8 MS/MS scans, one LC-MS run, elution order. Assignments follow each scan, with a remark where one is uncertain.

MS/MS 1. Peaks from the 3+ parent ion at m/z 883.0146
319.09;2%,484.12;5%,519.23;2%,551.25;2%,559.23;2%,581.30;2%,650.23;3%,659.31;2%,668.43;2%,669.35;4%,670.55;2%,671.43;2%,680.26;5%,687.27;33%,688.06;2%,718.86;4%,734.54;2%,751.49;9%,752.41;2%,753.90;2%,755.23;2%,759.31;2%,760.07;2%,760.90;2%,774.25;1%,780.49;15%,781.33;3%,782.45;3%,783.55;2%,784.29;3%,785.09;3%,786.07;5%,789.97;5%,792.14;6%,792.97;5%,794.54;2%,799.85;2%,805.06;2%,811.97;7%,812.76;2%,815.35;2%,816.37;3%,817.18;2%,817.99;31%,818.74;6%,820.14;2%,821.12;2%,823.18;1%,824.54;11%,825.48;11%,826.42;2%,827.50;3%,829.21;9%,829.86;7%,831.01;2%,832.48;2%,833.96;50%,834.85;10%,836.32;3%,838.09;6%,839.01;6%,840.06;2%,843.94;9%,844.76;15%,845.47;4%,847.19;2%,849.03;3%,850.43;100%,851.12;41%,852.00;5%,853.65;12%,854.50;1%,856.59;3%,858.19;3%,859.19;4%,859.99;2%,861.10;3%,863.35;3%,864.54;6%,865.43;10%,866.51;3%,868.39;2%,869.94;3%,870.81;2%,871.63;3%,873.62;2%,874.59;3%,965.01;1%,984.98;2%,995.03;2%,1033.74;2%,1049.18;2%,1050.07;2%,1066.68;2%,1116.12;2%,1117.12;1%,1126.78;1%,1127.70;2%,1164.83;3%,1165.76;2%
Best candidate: S(ph)LDGEFSRPAS(ph)VSENHDAGPDGDK (prob. 0.50); S(ph)LDGEFSRPASVS(ph)ENHDAGPDGDK (prob. 0.35)
Precursor neutral mass: 2646.022 Da
Annotated peaks (top candidate): 659.31: y7 | 751.49: y21(3+) | 816.37: b7 | 811.97: b14(2+) | 995.03: b17(2+) | 687.27: b18(3+) | 484.12: b5-H3PO4 | 820.14: b15-H3PO4(2+) | 1116.12: b21-H3PO4(2+) | 850.43: parent-H3PO4(3+) | 817.18: b7 iso1

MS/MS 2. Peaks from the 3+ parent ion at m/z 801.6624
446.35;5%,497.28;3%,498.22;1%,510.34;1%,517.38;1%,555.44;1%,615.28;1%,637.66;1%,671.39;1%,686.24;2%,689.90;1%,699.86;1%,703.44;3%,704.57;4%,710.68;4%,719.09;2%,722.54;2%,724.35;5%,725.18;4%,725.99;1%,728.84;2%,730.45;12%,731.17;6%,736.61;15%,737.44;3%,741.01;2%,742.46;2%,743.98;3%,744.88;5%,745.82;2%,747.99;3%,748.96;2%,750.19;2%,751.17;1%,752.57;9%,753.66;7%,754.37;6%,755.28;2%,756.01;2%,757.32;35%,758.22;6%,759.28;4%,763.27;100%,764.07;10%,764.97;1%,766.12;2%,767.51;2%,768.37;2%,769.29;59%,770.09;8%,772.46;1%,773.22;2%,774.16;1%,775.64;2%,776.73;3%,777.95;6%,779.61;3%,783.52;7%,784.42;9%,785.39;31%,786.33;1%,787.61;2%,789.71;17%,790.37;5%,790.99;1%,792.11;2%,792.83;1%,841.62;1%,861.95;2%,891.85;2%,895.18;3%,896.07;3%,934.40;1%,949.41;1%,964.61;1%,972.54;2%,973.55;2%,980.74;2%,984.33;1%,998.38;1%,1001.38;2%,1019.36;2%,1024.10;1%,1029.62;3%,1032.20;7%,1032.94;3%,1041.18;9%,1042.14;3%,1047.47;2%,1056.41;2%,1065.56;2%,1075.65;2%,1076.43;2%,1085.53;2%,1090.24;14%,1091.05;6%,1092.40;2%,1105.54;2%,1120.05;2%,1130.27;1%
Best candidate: HSPGEITGPGGHFMT(ph)SDSS(ph)LTK (prob. 0.25); HSPGEITGPGGHFMT(ph)SDS(ph)SLTK (prob. 0.20); HSPGEITGPGGHFMTS(ph)DSS(ph)LTK (prob. 0.10); HSPGEITGPGGHFMTS(ph)DS(ph)SLTK (prob. 0.10); another sequence or form (prob. 0.35)
Precursor neutral mass: 2401.965 Da
Annotated peaks (top candidate): 730.45: y6 | 1090.24: y20(2+) | 703.44: b14(2+) | 744.88: b15-H3PO4(2+) | 1029.62: b20-H3PO4(2+) | 1041.18: y20-H3PO4(2+) or y19(2+) | 769.29: parent-H3PO4(3+)

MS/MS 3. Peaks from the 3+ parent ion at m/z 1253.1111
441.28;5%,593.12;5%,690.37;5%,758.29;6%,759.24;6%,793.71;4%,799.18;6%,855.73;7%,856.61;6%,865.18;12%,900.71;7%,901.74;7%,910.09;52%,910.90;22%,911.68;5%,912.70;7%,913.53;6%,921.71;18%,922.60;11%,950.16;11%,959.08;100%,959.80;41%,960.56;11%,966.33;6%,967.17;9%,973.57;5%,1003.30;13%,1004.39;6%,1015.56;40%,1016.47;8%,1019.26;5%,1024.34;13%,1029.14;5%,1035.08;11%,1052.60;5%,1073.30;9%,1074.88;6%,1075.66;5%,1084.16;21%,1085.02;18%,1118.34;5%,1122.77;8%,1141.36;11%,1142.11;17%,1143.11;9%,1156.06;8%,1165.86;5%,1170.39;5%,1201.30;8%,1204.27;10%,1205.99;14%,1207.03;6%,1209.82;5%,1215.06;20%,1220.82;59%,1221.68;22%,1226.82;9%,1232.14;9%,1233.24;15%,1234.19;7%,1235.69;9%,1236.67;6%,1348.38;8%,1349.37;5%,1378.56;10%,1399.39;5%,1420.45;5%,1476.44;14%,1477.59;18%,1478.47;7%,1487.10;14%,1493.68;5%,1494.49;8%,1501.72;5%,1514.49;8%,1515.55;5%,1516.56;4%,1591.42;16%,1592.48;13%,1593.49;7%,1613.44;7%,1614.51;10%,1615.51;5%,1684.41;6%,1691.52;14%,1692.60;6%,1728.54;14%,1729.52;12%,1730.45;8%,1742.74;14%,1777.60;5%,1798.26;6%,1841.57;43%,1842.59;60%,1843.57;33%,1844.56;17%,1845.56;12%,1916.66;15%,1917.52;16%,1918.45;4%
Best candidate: FSEM(ox)M(ox)DHMGGDEDVDLPEVDGADDDSQDS(ph)DDEK (prob. 0.60); FSEM(ox)MDHM(ox)GGDEDVDLPEVDGADDDS(ph)QDSDDEK (prob. 0.15); FSEMM(ox)DHM(ox)GGDEDVDLPEVDGADDDSQDS(ph)DDEK (prob. 0.10); FSEM(ox)MDHM(ox)GGDEDVDLPEVDGADDDSQDS(ph)DDEK (prob. 0.10)
Precursor neutral mass: 3756.311 Da
Annotated peaks (top candidate): 1003.30: y8 | 1118.34: y9 | 1233.24: y10 | 1348.38: y11 | 1476.44: y13 | 1591.42: y14 | 1916.66: y17 | 959.08: y17(2+) | 1015.56: y18(2+) | 1204.27: y32(3+) | 1399.39: b12 | 1514.49: b13 | 1613.44: b14 | 1728.54: b15 | 1841.57: b16 | 921.71: b16(2+) | 1084.16: b19(2+) | 1141.36: b20(2+) | 966.33: y18-H3PO4(2+) | 1501.72: y28-H3PO4(2+) | 1074.88: b19-H2O(2+) | 910.09: y16(2+) or b7 | 1073.30: y19(2+) or y20-H3PO4(2+) | 1220.82: parent-H3PO4(3+) | 1004.39: y8 iso1 | 1234.19: y10 iso1 | 1349.37: y11 iso1 | 1515.55: b13 iso1 | 1729.52: b15 iso1 | 1842.59: b16 iso1 | 1917.52: y17 iso1

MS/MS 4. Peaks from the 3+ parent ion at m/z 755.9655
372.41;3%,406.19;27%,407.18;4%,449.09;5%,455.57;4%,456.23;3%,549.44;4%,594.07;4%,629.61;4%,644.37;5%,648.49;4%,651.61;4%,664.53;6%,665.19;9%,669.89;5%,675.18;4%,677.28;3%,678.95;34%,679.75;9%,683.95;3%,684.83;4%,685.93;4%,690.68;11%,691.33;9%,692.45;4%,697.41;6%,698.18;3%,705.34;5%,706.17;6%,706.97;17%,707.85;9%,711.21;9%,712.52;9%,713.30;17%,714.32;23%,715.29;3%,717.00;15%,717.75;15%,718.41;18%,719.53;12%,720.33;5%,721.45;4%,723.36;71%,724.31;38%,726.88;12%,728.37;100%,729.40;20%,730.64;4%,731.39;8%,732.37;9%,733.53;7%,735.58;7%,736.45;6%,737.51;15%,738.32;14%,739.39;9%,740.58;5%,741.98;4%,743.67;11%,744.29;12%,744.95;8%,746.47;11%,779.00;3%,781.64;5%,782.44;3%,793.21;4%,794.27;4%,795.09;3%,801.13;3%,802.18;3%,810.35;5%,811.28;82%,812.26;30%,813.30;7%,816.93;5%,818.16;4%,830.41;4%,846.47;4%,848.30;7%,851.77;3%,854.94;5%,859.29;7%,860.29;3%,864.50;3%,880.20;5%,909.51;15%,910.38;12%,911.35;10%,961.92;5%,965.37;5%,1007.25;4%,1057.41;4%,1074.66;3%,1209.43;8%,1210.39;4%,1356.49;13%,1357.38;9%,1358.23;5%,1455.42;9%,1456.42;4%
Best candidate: AS(ph)PITNDGEDEFVPS(ph)DGLDK (prob. 0.95)
Error: -0.7 ppm
Backbone bonds with an ion: 6 of 19
Precursor neutral mass: 2264.875 Da
Annotated peaks: 714.32: y6 | 811.28: y7 | 406.19: y7(2+) | 1057.41: y9 | 744.29: y13(2+) | 909.51: y16(2+) | 449.09: b4 | 1209.43: b11 | 1356.49: b12 | 678.95: b12(2+) | 1455.42: b13 | 728.37: b13(2+) | 713.30: y7-H3PO4 | 706.97: y12-H2O(2+) | 723.36: parent-H3PO4(3+) | 715.29: y6 iso1 | 812.26: y7 iso1 | 1210.39: b11 iso1 | 1357.38: b12 iso1 | 1456.42: b13 iso1

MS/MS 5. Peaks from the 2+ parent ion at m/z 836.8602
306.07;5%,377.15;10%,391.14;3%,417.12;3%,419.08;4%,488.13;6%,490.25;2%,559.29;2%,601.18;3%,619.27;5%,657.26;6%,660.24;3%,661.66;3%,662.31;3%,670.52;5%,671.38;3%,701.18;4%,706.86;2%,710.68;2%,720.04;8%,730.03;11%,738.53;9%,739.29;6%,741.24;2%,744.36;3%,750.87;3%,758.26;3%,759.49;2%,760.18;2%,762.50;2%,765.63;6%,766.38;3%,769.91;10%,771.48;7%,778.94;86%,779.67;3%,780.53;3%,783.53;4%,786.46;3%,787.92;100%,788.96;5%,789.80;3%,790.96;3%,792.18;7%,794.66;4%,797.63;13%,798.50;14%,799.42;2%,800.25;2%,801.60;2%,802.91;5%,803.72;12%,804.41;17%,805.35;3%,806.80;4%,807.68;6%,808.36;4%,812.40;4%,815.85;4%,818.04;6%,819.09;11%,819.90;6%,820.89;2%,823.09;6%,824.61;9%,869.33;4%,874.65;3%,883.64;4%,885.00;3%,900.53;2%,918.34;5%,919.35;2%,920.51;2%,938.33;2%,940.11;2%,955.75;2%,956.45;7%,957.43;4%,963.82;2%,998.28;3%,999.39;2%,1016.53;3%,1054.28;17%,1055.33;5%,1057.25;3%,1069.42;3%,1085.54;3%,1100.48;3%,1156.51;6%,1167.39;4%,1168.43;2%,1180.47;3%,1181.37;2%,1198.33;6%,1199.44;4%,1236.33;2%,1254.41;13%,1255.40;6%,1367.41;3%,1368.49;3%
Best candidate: YAALSLS(ph)ETS(ph)LTEK (prob. 0.95)
Error: +0.8 ppm
Backbone bonds with an ion: 8 of 13
Precursor neutral mass: 1671.706 Da
Annotated peaks: 377.15: y3 | 490.25: y4 | 657.26: y5 | 1054.28: y8 | 1167.39: y9 | 1254.41: y10 | 720.04: y12(2+) | 306.07: b3 | 419.08: b4 | 619.27: b6 | 559.29: y5-H3PO4 | 660.24: y6-H3PO4 | 741.24: y6-NH3 | 869.33: y7-H2O | 956.45: y8-H3PO4 | 1069.42: y9-H3PO4 | 1156.51: y10-H3PO4 | 488.13: b5-H2O | 918.34: b9-H3PO4 | 998.28: b9-H2O | 1085.54: b10-H3PO4 | 391.14: a4 | 787.92: parent-H3PO4(2+) | 919.35: b9-H3PO4 iso1 | 957.43: y8-H3PO4 iso1 | 999.39: b9-H2O iso1 | 1055.33: y8 iso1 | 1168.43: y9 iso1 | 1255.40: y10 iso1

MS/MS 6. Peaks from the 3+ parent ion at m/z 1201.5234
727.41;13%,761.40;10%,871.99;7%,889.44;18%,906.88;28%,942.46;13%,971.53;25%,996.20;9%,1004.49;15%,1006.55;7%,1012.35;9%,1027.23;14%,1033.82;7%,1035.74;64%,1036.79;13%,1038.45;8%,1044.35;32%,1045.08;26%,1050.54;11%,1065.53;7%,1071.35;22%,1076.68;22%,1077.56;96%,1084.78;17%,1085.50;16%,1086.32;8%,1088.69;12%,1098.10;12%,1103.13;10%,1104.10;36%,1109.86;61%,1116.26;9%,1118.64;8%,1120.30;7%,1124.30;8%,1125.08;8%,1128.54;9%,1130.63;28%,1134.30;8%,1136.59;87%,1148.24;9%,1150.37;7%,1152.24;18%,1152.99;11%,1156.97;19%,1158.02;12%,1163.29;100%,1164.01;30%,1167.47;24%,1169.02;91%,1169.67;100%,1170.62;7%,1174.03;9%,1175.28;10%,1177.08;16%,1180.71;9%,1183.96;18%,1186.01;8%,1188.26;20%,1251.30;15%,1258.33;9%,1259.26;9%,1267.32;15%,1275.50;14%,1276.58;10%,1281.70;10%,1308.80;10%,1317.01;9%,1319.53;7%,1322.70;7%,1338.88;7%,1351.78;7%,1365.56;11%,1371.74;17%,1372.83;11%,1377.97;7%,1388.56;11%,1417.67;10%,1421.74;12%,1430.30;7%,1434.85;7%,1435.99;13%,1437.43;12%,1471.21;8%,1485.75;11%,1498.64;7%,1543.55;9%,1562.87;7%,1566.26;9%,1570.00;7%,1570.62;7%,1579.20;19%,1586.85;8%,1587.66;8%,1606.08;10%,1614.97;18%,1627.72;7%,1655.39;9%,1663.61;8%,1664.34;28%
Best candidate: EM(ox)PGSNIES(ph)S(ph)PEVEERPAVLSALDQSQSQPSK (prob. 0.65); EM(ox)PGS(ph)NIESS(ph)PEVEERPAVLSALDQSQSQPSK (prob. 0.30); EM(ox)PGS(ph)NIES(ph)SPEVEERPAVLSALDQSQSQPSK (prob. 0.05)
Precursor neutral mass: 3601.548 Da
Annotated peaks (top candidate): 761.40: y7 | 889.44: y8 | 1004.49: y9 | 1275.50: y12 | 1388.56: y13 | 906.88: y17(2+) | 1035.74: y19(2+) | 1281.70: y23(2+) | 1543.55: y27(2+) | 1586.85: y28(2+) | 1077.56: y29(3+) | 1109.86: y30(3+) | 1421.74: b25(2+) | 1437.43: y26-H3PO4(2+) | 727.41: b7-H2O | 1251.30: b23-H3PO4(2+) | 1308.80: b24-H3PO4(2+) | 1587.66: b29-H3PO4(2+) | 1627.72: b29-H2O(2+) | 1169.02: parent-H3PO4(3+) | 1276.58: y12 iso1

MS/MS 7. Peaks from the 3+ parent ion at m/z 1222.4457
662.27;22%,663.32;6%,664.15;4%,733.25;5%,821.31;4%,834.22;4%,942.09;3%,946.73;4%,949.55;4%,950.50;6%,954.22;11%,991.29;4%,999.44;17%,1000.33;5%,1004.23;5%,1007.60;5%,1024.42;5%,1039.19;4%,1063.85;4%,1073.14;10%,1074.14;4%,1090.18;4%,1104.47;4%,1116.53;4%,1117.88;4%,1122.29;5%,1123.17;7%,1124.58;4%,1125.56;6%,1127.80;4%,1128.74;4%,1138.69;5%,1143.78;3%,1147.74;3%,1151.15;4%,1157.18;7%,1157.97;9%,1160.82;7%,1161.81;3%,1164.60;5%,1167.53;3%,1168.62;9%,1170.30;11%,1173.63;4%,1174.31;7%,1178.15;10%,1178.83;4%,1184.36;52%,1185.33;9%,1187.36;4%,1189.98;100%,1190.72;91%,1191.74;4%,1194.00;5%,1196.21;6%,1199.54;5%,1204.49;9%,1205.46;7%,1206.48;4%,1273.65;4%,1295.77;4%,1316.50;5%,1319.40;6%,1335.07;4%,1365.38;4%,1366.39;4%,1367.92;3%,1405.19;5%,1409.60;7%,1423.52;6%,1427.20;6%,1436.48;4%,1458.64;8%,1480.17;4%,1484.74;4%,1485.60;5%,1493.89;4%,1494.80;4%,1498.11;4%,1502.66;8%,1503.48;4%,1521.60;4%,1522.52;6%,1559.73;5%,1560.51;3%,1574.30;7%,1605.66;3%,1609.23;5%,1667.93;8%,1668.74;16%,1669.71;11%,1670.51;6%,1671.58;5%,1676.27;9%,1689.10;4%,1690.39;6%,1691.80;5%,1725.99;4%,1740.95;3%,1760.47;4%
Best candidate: RDDNVNTSEDEDMFPIEMS(ph)S(ph)DEDTAPMDGSR (prob. 0.50); RDDNVNTSEDEDMFPIEMS(ph)SDEDT(ph)APMDGSR (prob. 0.25); RDDNVNTSEDEDMFPIEMSS(ph)DEDT(ph)APMDGSR (prob. 0.10)
Precursor neutral mass: 3664.315 Da
Annotated peaks (top candidate): 662.27: y6 | 733.25: y7 | 949.55: y9 | 999.44: y17(2+) | 1073.14: y18(2+) | 1521.60: b13 | 1668.74: b14 | 1104.47: b19-H3PO4(2+) | 1189.98: parent-H3PO4(3+) | 663.32: y6 iso1 | 1669.71: b14 iso1

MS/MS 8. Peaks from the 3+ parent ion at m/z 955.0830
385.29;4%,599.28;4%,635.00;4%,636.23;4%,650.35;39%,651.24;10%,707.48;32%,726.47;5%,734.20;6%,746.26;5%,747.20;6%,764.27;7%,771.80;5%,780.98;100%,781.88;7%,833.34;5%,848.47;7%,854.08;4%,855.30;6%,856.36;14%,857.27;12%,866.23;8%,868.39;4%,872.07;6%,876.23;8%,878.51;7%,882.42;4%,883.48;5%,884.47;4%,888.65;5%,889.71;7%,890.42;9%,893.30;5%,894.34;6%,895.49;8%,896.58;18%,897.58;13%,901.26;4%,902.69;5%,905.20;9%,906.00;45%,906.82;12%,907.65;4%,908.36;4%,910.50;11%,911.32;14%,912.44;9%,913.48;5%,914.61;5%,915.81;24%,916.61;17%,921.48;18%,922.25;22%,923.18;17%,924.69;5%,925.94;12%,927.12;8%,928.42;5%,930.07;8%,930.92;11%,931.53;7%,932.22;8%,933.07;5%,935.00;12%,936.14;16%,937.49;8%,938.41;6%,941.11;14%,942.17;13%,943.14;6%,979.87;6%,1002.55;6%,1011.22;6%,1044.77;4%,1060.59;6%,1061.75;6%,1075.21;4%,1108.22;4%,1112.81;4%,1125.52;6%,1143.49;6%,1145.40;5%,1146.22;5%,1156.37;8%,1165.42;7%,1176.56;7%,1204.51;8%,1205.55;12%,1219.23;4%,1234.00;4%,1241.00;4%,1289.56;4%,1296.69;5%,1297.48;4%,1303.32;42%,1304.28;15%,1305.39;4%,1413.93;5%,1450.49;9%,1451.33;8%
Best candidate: TS(ph)FDQDSDVDIFPSDFTSEPPALPR (prob. 0.35); T(ph)SFDQDSDVDIFPSDFTSEPPALPR (prob. 0.30); TSFDQDS(ph)DVDIFPSDFTSEPPALPR (prob. 0.25)
Precursor neutral mass: 2862.227 Da
Annotated peaks (top candidate): 385.29: y3 | 650.35: y6 | 707.48: y13(2+) | 780.98: y14(2+) | 1303.32: b11 | 1450.49: b12 | 848.47: y8-H2O | 1205.55: b11-H3PO4 | 866.23: y8 or b15-H2O(2+) | 651.24: y6 iso1 | 1304.28: b11 iso1 | 1451.33: b12 iso1

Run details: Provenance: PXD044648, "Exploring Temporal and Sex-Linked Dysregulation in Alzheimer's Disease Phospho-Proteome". Origin (species): Mus musculus. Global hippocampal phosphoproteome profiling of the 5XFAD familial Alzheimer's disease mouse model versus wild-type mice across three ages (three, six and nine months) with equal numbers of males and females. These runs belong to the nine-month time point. Sample details: material: hippocampus; time: 9 months of age; extract: TiO2-enriched phosphopeptides. Digestion was done with trypsin. The instrument was LTQ Orbitrap Elite, and the fragmentation method was CID. The fragment scans are low resolution (about ±0.5 m/z).